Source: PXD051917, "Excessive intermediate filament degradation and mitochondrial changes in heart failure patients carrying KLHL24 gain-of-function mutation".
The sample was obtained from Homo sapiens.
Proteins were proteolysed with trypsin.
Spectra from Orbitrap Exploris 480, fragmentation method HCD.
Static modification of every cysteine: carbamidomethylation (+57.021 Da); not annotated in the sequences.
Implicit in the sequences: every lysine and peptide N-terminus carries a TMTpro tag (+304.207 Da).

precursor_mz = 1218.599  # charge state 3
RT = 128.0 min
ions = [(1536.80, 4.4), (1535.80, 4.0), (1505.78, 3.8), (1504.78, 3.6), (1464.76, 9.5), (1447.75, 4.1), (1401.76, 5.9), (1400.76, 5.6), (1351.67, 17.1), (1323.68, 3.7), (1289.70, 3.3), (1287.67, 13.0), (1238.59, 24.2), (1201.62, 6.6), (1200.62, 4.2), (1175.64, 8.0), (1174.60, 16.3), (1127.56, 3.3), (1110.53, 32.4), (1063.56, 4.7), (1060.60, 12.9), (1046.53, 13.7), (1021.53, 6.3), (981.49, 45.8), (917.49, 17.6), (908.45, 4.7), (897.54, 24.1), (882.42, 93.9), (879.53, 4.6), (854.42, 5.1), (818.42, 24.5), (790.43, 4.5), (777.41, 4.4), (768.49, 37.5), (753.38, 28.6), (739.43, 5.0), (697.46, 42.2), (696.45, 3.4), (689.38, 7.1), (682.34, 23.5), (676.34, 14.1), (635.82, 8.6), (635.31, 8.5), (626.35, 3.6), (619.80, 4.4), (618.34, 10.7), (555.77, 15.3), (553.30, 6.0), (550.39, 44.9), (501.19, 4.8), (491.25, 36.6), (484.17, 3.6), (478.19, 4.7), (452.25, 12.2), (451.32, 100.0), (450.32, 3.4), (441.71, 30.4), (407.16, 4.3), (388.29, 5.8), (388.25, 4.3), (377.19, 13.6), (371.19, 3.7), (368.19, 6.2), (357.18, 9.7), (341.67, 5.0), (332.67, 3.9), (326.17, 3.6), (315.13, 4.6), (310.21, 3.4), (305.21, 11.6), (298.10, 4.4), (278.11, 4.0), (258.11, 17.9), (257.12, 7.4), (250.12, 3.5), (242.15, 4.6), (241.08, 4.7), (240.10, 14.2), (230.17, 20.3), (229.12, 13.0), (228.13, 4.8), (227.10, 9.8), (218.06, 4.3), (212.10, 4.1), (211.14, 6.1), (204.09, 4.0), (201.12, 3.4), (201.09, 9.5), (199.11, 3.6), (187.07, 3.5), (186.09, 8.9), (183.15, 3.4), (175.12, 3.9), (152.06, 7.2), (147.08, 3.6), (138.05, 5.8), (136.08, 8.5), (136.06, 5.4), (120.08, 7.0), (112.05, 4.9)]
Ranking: {"M[Oxidation]TEAEVEQLLAGQEDANGCINYEAFVK": 0.99}
Modified residues: oxidation on M1
Elemental formula: C145[13C]14H251N35[15N]4O54S2
Matched intensity: 72%
From protein: Myosin light chain 4 (MYL4, P12829)
Location: 166-192
Protein's organism: Homo sapiens
Observed mass: 3652.775 Da
Stretches of unproven order: G12-N17, C19-N21
Identified fragments: 120.08: Imm-F, 136.08: Imm-Y, 186.09: GQ internal, 187.07: DA internal, 201.09: EA internal, 201.12: EV-CO internal, 218.06: GC internal, 228.13: IN internal, 229.12: EV internal, 240.10: EQ-H2O internal, 242.15: QL internal, 250.12: NY-CO internal, 257.12: AGQ internal, 258.11: EQ internal, 278.11: NY internal, 305.21: tag ion, 315.13: GQE internal, 357.18: VEQ internal, 371.19: EQL internal, 407.16: NYE internal, 451.32: y1, 452.25: b1, 478.19: NYEA internal, 550.39: y2, 553.30: b2, 618.34: b3-CH4SO, 682.34: b3, 689.38: b4-CH4SO, 697.46: y3, 753.38: b4, 768.49: y4, 818.42: b5-CH4SO, 854.42: a5, 879.53: y5-H2O, 882.42: b5, 897.54: y5, 917.49: b6-CH4SO, 981.49: b6, 1046.53: b7-CH4SO, 1060.60: y6, 1110.53: b7, 1174.60: b8-CH4SO, 1238.59: b8, 1287.67: b9-CH4SO, 1323.68: a9, 1351.67: b9, 1400.76: b10-CH4SO, 1401.76: b10-CH4SO+i, 1447.75: y9, 1464.76: b10, 1504.78: y10, 1505.78: y10+i, 1535.80: b11, 1536.80: b11+i